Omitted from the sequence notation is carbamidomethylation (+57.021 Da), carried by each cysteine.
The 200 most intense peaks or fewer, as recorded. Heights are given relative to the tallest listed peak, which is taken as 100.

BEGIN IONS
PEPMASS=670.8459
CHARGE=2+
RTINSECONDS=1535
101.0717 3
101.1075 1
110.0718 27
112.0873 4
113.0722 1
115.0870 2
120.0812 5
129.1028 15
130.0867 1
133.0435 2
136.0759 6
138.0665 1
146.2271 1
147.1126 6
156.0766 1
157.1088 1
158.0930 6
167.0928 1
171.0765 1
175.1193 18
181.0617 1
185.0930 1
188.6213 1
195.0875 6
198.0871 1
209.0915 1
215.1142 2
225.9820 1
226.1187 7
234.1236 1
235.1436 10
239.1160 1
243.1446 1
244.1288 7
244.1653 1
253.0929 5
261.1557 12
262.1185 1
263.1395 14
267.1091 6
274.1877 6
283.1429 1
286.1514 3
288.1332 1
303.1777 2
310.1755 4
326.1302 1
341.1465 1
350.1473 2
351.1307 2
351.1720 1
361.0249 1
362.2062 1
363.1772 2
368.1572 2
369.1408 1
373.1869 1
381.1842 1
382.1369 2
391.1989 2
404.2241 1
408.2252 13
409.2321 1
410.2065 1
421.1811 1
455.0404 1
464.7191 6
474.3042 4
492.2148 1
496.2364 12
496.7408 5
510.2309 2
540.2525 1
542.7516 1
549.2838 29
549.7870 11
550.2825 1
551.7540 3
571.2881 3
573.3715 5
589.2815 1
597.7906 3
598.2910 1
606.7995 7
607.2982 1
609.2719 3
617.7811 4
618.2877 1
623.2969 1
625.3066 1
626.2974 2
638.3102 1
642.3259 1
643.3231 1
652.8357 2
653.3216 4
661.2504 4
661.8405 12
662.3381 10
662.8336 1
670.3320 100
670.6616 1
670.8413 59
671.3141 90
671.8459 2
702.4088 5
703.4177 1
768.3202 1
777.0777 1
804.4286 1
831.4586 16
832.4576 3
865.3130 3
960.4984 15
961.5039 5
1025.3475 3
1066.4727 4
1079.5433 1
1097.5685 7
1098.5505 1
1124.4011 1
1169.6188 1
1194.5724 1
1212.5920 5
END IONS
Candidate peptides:
- KN(+0.98)HEEEVSVLR (98%)
Chemical formula: C56H93N17O21 | Theoretical neutral mass: 1339.6732 Da | Precursor mass error: +3.0 ppm | Share of listed intensity explained: 41% | Precursor neutral mass: 1339.677 Da | Order not shown by the fragments: S8-L10
Fragment ions:
101.11 → a1
110.07 → imm. H
112.09 → imm. R-NH3
157.11 → y1-H2O
158.09 → y1-NH3
175.12 → y1
226.12 → b2-H2O
239.12 → internal HE-CO
244.13 → b2
253.09 → internal N(+0.98)H
267.11 → internal HE
363.18 → b3-H2O
381.18 → b3
382.14 → internal N(+0.98)HE
474.30 → y4
492.21 → b4-H2O
510.23 → b4
549.28 → y9^2+
549.79 → y9^2+ iso1
573.37 → y5
597.79 → y10-H2O^2+
598.29 → y10-H2O^2+ iso1
606.80 → y10^2+
607.30 → y10^2+ iso1
661.84 → parent-H2O^2+
662.34 → parent-H2O^2+ iso1
662.83 → parent-H2O^2+ iso2
670.84 → parent^2+
702.41 → y6
703.42 → y6 iso1
768.32 → b6
831.46 → y7
832.46 → y7 iso1
960.50 → y8
961.50 → y8 iso1
1079.54 → y9-H2O
1097.57 → y9
1194.57 → y10-H2O
1212.59 → y10

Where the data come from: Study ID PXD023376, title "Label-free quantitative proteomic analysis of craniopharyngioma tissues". Species sampled: Homo sapiens. Experimental condition: material: tumor tissue; clinical group: adamantinomatous craniopharyngioma. The digest was prepared with trypsin. Fragmentation by HCD; spectra measured on Q Exactive Plus.